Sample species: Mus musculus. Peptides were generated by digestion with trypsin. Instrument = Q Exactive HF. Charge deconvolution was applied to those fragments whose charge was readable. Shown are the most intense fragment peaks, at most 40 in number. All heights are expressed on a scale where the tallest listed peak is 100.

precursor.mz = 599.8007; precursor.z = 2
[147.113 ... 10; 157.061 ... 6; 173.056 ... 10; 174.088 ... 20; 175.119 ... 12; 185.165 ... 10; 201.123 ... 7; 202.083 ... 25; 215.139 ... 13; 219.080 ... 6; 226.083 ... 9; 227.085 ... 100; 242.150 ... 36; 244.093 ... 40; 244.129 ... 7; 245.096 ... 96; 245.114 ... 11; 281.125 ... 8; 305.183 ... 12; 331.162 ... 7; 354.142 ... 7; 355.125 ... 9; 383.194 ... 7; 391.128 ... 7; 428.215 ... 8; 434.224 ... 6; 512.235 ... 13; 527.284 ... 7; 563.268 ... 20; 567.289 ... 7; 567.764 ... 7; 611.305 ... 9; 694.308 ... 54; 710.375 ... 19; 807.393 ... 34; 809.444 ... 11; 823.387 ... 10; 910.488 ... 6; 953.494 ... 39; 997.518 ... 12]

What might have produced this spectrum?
{"NSSTVVVSDKY": "99%"}

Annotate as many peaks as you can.
174.09 is a2; 202.08 is b2; 512.24 is y4; 611.31 is y5; 710.38 is y6; 809.44 is y7; 910.49 is y8; 997.52 is y9

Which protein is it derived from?
Serine/threonine-protein phosphatase 1 regulatory subunit 10 (Ppp1r10, Q80W00), residues 226 to 236.

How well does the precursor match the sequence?
The calculated m/z is 599.8011, so the error is -0.7 ppm.

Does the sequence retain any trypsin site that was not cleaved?
1 (after K10).

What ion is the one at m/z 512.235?
Assignment for m/z 512.235: y4, i.e. the last 4 residues (SDKY), charge 1+.